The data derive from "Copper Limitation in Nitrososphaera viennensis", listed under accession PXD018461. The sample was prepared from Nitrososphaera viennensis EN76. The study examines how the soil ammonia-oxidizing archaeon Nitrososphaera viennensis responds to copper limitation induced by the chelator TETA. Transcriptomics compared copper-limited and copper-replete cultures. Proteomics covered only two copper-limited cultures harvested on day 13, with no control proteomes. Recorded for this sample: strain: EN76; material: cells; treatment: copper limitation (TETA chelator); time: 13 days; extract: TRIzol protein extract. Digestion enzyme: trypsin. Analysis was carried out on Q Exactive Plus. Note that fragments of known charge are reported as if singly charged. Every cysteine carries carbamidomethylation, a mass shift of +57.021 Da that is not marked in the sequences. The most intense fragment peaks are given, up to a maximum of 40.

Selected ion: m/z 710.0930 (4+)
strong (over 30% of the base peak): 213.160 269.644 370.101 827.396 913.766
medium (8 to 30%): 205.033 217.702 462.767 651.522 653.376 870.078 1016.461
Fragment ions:
653.376 y5
827.396 y14 2+
213.160 b2 +VI
Sequence: VIENTLHDMMKGNPDRSMDQHQIK
Reliability: 60%
Other candidates: none in contention
Observed mass: 2836.343 Da